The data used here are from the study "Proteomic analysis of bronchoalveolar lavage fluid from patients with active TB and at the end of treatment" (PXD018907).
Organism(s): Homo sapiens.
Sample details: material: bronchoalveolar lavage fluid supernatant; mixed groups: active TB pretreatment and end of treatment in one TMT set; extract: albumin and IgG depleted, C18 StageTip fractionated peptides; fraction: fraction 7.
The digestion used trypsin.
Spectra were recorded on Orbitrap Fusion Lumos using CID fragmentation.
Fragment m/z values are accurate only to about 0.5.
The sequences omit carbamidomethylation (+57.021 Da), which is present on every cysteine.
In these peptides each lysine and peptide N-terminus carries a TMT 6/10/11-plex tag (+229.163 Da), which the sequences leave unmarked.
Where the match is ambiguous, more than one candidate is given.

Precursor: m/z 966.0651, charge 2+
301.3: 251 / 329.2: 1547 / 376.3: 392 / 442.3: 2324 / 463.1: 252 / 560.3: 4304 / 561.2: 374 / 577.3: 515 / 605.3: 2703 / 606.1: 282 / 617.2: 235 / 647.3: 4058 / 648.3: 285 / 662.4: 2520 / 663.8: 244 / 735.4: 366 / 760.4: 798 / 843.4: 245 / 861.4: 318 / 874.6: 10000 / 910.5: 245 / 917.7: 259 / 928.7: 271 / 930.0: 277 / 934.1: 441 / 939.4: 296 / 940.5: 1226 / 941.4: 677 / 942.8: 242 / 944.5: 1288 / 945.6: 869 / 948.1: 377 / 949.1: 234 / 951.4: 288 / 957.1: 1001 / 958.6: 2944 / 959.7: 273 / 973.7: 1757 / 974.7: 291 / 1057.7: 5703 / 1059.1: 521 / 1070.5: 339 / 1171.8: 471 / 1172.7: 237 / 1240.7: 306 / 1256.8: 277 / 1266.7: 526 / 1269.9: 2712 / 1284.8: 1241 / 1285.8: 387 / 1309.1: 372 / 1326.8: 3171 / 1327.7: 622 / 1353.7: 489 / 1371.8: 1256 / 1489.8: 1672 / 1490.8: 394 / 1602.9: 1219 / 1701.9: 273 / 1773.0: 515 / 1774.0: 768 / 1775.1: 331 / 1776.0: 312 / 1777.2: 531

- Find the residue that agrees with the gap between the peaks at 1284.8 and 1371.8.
  The interval measures 87.0 and matches serine (S), residue mass 87.0.

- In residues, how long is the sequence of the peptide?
  The peptide has 14 residues.

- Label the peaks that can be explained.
  y1 +K 376.3 | y2 +S 463.1 | y3 +P 560.3 | y4 +S 647.3 | y5 +I 760.4 | y6 +T 861.4 | y7 +P 958.6 | y8 +V 1057.7 | y10 +PD 1269.9 | y11 +G 1326.8 | y11^2 663.8 | y12 +Y 1489.8 | y13 +L 1602.9 | b1 +V 329.2 | b2 +L 442.3 | b3 +Y 605.3 | b4 +G 662.4 | b6 +PD 874.6 | b7 +V 973.7 | b8 +P 1070.5 | b9 +T 1171.8 | b10 +I 1284.8 | b11 +S 1371.8 | y6-18 843.4 | y7-18 940.5 | b10-18 1266.7 | b11-18 1353.7 | a1 301.3 | a3 577.3 | a10 1256.8 | prec-18^2 957.1 | y3 13C 561.2 | y4 13C 648.3 | y7-18 13C 941.4 | y7 13C 959.7 | b7 13C 974.7 | b10 13C 1285.8 | y11 13C 1327.7 | y12 13C 1490.8

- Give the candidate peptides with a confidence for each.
  VLYGPDVPTISPSK
Confidence: secure